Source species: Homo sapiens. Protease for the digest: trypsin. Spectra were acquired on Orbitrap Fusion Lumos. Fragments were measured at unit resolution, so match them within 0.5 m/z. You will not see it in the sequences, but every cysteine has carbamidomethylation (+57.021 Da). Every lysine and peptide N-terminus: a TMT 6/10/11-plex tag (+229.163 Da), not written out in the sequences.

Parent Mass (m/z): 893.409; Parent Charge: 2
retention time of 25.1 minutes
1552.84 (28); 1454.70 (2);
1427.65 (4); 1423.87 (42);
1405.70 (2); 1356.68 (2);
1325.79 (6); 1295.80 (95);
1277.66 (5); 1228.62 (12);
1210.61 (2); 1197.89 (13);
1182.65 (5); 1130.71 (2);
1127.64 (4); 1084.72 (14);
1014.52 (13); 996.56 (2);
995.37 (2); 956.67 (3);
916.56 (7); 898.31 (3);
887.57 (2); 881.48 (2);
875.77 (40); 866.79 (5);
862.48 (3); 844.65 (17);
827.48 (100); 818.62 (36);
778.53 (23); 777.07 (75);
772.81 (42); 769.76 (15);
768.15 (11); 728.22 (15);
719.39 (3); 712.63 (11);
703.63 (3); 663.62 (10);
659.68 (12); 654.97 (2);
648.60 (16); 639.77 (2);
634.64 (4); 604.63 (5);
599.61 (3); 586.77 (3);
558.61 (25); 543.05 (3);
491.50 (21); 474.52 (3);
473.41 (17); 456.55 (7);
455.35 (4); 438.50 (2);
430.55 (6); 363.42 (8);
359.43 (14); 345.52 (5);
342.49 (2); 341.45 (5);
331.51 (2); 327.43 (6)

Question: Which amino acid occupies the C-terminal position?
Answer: Asparagine (N)

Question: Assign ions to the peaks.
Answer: 363.42: y3 +ETN, 491.50: y4 +Q, 604.63: y5 +I, 1014.52: y8 +DS[Phospho]Q, 1127.64: y9 +L, 1228.62: y10 +T, 1356.68: y11 +Q, 1427.65: y12 +A, 359.43: b1 +E, 430.55: b2 +A, 558.61: b3 +Q, 659.68: b4 +T, 772.81: b5 +L, 887.57: b6 +D, 1182.65: b8 +S[Phospho]Q, 1295.80: b9 +I, 1423.87: b10 +Q, 1552.84: b11 +E, 473.41: y4-H2O, 881.48: y7-H2O, 916.56: y8-H3PO4, 996.56: y8-H2O, 1130.71: y10-H3PO4, 1210.61: y10-H2O, 956.67: b7-H3PO4, 1084.72: b8-H3PO4, 1197.89: b9-H3PO4, 1277.66: b9-H2O, 1325.79: b10-H3PO4, 331.51: a1, 844.65: precursor-H3PO4 2+

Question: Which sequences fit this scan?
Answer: EAQTLDS[Phospho]QIQETN
Estimated probability: 99%

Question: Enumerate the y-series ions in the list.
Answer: y3, y4, y5, y8, y9, y10, y11 and y12.

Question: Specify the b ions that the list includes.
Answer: b1, b2, b3, b4, b5, b6, b8, b9, b10 and b11.